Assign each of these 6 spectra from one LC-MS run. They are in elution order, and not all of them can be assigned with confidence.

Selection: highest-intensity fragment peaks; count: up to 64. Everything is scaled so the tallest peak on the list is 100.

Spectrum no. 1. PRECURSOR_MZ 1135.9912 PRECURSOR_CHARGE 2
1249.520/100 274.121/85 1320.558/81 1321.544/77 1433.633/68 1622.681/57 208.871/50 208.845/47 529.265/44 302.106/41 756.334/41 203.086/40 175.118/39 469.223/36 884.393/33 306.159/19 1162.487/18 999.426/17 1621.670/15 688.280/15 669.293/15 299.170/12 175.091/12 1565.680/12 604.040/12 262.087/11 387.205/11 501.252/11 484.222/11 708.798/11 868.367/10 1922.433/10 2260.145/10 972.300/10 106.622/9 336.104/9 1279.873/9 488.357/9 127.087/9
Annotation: 175.12 = y1, 306.16 = y2, 469.22 = y3, 669.29 = y5, 756.33 = y6, 884.39 = y7, 999.43 = y8, 1162.49 = y9, 1249.52 = y10, 1320.56 = y11, 1433.63 = y12, 1621.67 = y14, 203.09 = b2, 274.12 = b3, 387.21 = b4, 501.25 = b5, 708.80 = y12-NH3^2, 484.22 = b5-NH3, 688.28 = b7-NH3, 175.09 = a2, 262.09 = internal NM[+15.9949], 299.17 = internal ALN, 336.10 = internal M[+15.9949]GM, 1622.68 = y14 M+1
Peptide: AMALNM[+15.9949]GMLASYDQSAEYMR picked at isotope +2 - highly likely; else AMALNMGM[+15.9949]LASYDQSAEYMR picked at isotope +2 - less likely
The doubt is over which residue is modified.
Mods: oxidation on M6
Chemical formula: C94H149N25O32S4
Cleavages seen: 16 of 19

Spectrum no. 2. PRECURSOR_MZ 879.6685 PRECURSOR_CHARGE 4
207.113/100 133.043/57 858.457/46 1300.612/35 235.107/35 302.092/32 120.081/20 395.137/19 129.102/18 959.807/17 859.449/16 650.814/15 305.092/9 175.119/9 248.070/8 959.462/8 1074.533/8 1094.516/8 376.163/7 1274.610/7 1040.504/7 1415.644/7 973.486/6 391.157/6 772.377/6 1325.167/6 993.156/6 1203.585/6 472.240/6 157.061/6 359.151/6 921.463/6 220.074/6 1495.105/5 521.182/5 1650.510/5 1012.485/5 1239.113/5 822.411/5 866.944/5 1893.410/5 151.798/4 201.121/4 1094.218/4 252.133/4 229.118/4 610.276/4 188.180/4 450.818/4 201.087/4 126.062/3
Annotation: 175.12 = y1, 858.46 = y7, 973.49 = y8, 1074.53 = y9, 1203.59 = y10, 1300.61 = y11, 650.81 = y11^2, 1415.64 = y12, 772.38 = y13^2, 959.46 = y26^3, 1040.50 = y29^3, 235.11 = b2, 395.14 = b3, 521.18 = b5-H2O, 207.11 = a2, 201.09 = internal AE, 220.07 = internal C[+57.0215]S-CO, 229.12 = internal DL, 248.07 = internal C[+57.0215]S, 305.09 = internal C[+57.0215]SG, 120.08 = immonium F, 133.04 = immonium C(cam)
Peptide: SFC[+57.0215]SGVDLTAAESVFKGDVKDPETDPVVQMER picked at isotope +2 - highly likely
Mods: carbamidomethylation on C3
Chemical formula: C150H237N39O54S2
Cleavages seen: 11 of 31

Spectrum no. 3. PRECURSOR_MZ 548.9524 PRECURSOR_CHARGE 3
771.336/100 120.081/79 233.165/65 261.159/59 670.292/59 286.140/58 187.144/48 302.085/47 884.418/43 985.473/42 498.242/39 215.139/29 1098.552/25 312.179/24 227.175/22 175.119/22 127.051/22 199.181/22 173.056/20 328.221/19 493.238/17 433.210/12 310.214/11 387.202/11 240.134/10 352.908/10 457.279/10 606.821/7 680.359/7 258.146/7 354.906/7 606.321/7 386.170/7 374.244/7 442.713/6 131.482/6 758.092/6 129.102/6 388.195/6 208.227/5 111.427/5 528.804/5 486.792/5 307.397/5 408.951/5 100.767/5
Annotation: 175.12 = y1, 312.18 = y2, 498.24 = y4, 670.29 = y6, 771.34 = y7, 386.17 = y7^2, 884.42 = y8, 442.71 = y8^2, 985.47 = y9, 493.24 = y9^2, 1098.55 = y10, 606.32 = y11^2, 173.06 = b2, 286.14 = b3, 433.21 = b4, 258.15 = a3, 187.14 = internal LT-CO, 199.18 = internal LL-CO, 215.14 = internal LT, 227.18 = internal LL, 233.17 = internal LF-CO, 261.16 = internal LF, 310.21 = internal LLT-H2O, 328.22 = internal LLT, 374.24 = internal LFL, 120.08 = immonium F, 606.82 = y11^2 M+1
Peptide: GDLFLLTLTGDGEHR picked at isotope +1 - almost certain
Mods: none
Chemical formula: C72H114N20O24
Cleavages seen: 11 of 14

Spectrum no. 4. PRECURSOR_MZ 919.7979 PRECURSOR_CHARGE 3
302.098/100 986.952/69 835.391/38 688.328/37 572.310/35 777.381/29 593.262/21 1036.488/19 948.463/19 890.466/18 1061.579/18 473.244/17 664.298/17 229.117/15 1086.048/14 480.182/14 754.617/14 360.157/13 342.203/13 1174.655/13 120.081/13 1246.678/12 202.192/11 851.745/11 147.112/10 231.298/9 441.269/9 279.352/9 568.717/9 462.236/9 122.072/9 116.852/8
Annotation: 462.24 = y4, 986.95 = y18^2, 1036.49 = y19^2, 1086.05 = y20^2, 229.12 = b2, 342.20 = b3, 473.24 = b4, 360.16 = internal DLM
Peptide: IDLMLVVGGWNSSNTSHLQEISEAR picked at isotope +1 - highly likely
Mods: none
Chemical formula: C118H190N34O40S
Cleavages seen: 7 of 24

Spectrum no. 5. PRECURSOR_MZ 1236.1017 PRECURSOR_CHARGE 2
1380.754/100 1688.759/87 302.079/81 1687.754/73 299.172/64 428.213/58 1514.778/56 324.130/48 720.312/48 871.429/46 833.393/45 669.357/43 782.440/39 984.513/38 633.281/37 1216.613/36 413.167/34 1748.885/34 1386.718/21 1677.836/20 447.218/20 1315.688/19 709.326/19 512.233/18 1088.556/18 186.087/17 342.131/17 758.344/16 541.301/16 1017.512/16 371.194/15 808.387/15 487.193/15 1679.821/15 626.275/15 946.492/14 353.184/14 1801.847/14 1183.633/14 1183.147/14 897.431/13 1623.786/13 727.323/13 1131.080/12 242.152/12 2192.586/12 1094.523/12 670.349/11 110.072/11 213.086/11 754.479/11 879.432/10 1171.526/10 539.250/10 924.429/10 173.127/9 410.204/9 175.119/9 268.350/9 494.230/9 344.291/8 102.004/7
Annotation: 175.12 = y1, 924.43 = y8, 1094.52 = y10, 1687.75 = y15, 186.09 = b2, 299.17 = b3, 428.21 = b4, 541.30 = b5, 669.36 = b6, 782.44 = b7, 410.20 = b4-H2O, 353.18 = internal ELQ-H2O, 371.19 = internal ELQ, 1688.76 = y15 M+1
Peptide: NAIELQLPSYMDGLEFGM[+15.9949]TPAR picked at isotope +2 - highly likely
Mods: oxidation on M18
Chemical formula: C108H169N27O35S2
Cleavages seen: 9 of 21

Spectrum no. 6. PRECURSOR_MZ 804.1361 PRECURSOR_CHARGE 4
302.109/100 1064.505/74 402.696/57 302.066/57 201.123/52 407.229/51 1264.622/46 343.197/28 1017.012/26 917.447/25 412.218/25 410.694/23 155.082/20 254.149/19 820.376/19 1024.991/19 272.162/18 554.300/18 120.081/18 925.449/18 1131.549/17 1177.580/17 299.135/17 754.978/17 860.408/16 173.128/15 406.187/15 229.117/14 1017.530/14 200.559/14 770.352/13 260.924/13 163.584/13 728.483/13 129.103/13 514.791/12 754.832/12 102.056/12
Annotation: 406.19 = y3, 820.38 = y7, 410.69 = y7^2, 343.20 = b3, 860.41 = b15^2, 1017.01 = b18^2, 1264.62 = b23-H2O^2, 102.06 = immonium E, 120.08 = immonium F
Peptide: VKDMSQADFGRLELELAEVEMPGLM[+15.9949]AC[+57.0215]R picked at isotope +2 - about even; else VKDMSQADFGRLELELAEVEM[+15.9949]PGLMAC[+57.0215]R picked at isotope +2 - less likely; else VKDMSQ[+0.9840]ADFGRLELELAEVEMPGLM[+15.9949]AC[+57.0215]R picked at isotope +1 - less likely

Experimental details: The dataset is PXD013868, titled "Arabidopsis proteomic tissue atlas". Sampled organism(s): Arabidopsis thaliana. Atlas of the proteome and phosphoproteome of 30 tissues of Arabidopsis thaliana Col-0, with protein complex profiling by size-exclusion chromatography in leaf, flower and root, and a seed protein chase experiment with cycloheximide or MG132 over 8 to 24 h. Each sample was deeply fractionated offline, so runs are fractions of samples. Sample details: strain: Columbia-0; genotype: wild type. Protease for the digest: trypsin. Acquisition: HCD on Q Exactive HF.